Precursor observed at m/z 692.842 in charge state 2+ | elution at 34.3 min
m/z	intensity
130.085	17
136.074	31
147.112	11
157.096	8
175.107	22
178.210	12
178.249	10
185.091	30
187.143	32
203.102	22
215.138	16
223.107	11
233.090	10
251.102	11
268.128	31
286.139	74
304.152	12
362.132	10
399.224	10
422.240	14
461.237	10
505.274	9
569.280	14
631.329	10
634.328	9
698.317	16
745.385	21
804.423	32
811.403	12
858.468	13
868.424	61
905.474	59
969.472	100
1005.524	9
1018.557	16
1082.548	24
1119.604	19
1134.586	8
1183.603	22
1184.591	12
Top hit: YSEFINAVEANK, probability 0.99
Bond coverage: 7 of 11; Source protein: Uncharacterized protein (I4F81_001363, A0ACC3BMM8); Location: 187-198; Precursor neutral mass: 1383.669 Da; Order not shown by the fragments: Y1-S2, A7-V8, E9-N11
Interpreted peaks: 130.085 [y1-NH3] | 136.074 [imm Y] | 147.112 [y1] | 223.107 [a2] | 233.090 [b2-H2O] | 251.102 [b2] | 362.132 [b3-H2O] | 461.237 [y4] | 631.329 [y6] | 745.385 [y7] | 858.468 [y8] | 1005.524 [y9] | 1134.586 [y10]
Probable co-eluting peptide: TTTITGLEM[+15.9949]FQK [z=2] - 203.102 [b2] | 304.152 [b3] | 422.240 [y3] | 698.317 [y5] | 811.403 [y6] | 868.424 [y7] | 969.472 [y8] | 1082.548 [y9] | 1183.603 [y10]

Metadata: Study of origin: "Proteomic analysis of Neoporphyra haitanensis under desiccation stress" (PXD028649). The sample is from Pyropia haitanensis. Sample details: material: thalli; treatment: hydrated (control). Protease: trypsin. Setup: Orbitrap Fusion Lumos, HCD.